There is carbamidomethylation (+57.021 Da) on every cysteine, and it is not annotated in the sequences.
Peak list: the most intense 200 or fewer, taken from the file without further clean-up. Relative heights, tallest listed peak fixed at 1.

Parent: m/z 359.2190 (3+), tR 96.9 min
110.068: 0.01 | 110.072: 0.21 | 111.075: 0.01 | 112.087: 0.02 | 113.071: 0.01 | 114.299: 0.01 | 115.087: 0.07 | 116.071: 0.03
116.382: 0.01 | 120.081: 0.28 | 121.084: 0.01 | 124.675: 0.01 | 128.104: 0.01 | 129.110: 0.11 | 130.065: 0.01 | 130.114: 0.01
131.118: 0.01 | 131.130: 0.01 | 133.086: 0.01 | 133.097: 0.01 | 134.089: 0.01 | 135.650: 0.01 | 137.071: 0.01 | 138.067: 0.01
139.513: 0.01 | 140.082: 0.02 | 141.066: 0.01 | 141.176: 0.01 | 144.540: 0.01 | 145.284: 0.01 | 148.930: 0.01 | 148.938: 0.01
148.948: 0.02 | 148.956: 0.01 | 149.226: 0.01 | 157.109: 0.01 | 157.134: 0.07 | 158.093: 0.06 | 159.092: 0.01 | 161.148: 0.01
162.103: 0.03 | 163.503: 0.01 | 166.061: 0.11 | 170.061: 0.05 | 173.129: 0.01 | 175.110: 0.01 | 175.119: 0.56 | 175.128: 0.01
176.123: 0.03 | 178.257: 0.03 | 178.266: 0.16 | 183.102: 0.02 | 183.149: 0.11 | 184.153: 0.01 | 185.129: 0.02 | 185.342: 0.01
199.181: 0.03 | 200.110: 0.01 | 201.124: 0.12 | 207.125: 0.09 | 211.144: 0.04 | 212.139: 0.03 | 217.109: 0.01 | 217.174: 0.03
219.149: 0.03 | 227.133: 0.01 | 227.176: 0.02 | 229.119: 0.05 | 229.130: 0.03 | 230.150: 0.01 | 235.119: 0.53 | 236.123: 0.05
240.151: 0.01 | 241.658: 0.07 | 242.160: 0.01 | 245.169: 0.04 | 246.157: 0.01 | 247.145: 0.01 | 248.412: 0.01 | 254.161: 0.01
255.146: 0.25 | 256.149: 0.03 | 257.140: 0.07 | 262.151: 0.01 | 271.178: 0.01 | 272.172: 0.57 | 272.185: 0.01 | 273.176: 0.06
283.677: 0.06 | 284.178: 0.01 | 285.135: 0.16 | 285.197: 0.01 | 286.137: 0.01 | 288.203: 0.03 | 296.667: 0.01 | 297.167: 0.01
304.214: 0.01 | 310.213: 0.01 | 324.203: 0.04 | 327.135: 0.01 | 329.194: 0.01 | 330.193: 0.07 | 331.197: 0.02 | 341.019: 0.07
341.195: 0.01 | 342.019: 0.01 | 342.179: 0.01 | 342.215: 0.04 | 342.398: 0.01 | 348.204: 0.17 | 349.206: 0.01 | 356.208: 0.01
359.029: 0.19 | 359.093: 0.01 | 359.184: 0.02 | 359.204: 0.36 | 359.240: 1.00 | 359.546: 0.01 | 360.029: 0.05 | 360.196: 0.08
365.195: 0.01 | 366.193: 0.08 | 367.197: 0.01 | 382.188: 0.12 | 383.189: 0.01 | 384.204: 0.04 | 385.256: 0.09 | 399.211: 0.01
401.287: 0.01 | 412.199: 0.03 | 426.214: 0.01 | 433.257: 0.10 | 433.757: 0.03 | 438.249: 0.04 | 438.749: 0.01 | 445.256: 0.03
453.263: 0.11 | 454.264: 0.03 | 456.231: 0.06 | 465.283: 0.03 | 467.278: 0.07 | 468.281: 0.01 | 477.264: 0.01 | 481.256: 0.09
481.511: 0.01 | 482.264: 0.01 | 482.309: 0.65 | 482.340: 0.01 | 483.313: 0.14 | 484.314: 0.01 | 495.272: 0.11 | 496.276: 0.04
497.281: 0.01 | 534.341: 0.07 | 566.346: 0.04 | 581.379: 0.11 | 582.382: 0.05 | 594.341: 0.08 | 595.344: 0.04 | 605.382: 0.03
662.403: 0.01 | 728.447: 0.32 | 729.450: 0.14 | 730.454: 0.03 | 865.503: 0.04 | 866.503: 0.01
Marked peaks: 175.119 is y1, 272.172 is y2, 385.256 is y3, 482.309 is y4, 241.658 is y4^2, 581.379 is y5, 728.447 is y6, 865.503 is y7, 433.257 is y7^2, 211.144 is b2, 348.204 is b3, 495.272 is b4, 594.341 is b5, 157.109 is y1-H2O, 158.093 is y1-NH3, 254.161 is y2-H2O, 255.146 is y2-NH3, 465.283 is y4-NH3, 330.193 is b3-H2O, 477.264 is b4-H2O, 183.149 is a2, 467.278 is a4, 566.346 is a5, 207.125 is internal PH-CO, 219.149 is internal FV-CO, 235.119 is internal PH, 247.145 is internal FV, 257.140 is internal HF-CO, 285.135 is internal HF, 310.213 is internal VPL, 382.188 is internal PHF, 384.204 is internal HFV, 481.256 is internal PHFV, 110.072 is H immonium, 112.087 is R-NH3 immonium, 120.081 is F immonium, 111.075 is H immonium iso1, 121.084 is F immonium iso1, 176.123 is y1 iso1, 184.153 is a2 iso1, 236.123 is internal PH iso1, 242.160 is y4^2 iso1, 256.149 is y2-NH3 iso1, 273.176 is y2 iso1, 286.137 is internal HF iso1, 331.197 is b3-H2O iso1, 349.206 is b3 iso1, 383.189 is internal PHF iso1, 433.757 is y7^2 iso1, 468.281 is a4 iso1, 483.313 is y4 iso1, 484.314 is y4 iso2, 496.276 is b4 iso1, 497.281 is b4 iso2, 582.382 is y5 iso1, 595.344 is b5 iso1, 729.450 is y6 iso1, 730.454 is y6 iso2, 866.503 is y7 iso1
Suggested sequence: IPHFVPLPR (confident)
Precursor error: +1.2 ppm; Share of listed intensity explained: 60%; Order not shown by the fragments: I1-P2

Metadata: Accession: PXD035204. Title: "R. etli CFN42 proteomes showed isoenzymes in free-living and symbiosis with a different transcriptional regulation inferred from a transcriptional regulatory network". Organism(s): Rhizobium etli CFN 42. Recorded for this sample: strain: CFN42; material: free-living cells; setting: free-living culture; time: 6 h growth; medium: minimal medium with ammonium chloride and succinate. Cleavage enzyme: trypsin. Instrument: LTQ (fragmentation by HCD).